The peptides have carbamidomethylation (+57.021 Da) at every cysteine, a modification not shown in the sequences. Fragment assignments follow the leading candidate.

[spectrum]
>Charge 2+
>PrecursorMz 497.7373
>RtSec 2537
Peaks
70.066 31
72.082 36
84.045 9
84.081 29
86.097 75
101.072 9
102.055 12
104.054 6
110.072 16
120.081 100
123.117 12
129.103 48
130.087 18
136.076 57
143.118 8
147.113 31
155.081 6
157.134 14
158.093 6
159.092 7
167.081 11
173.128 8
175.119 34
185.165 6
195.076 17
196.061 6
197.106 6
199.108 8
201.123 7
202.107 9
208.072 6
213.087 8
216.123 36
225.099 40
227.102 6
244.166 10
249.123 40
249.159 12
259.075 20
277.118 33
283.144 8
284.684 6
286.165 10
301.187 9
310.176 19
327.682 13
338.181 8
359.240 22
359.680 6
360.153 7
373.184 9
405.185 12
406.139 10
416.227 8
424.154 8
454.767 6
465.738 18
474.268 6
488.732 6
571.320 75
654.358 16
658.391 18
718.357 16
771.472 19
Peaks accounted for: 175.119 is y1 +R | 359.240 is y3 +LA | 474.268 is y4 +D | 571.320 is y5 +P | 286.165 is y5^2 | 718.357 is y6 +M(+15.99) | 359.680 is y6^2 | 277.118 is b2 +FE | 424.154 is b3 +M(+15.99) | 158.093 is y1-17 | 654.358 is y6-64 | 327.682 is y6-64^2 | 360.153 is b3-64 | 406.139 is b3-18 | 249.123 is a2 | 465.738 is prec-64^2 | 488.732 is prec-18^2 | 213.087 is PD internal | 70.066 is Imm-P | 84.045 is Imm-E-18 | 86.097 is Imm-L/I | 102.055 is Imm-E | 104.054 is Imm-M | 120.081 is Imm-F
Candidate: FEM(+15.99)PDLAR
Match confidence: almost certain
Competing matches: -
Error: +1.1 ppm | Intensity explained: 48% | Cleavages seen: 5 of 7 | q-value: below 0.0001 | Protein match: G-rich sequence factor 1 (Esi_0003_0002, D7FVS6) | Position in protein: 256-263 | Residues the ladder does not order: F1-E2, L6-A7

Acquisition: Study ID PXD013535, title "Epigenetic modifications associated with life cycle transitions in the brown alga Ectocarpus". The origin of the sample is Ectocarpus siliculosus. Recorded for this sample: strain: Ec32; material: histones from isolated nuclei; extract: acid-extracted histones, SDS-PAGE gel band, protease digest. For digestion, trypsin was used. Measured on Q Exactive HF-X (HCD).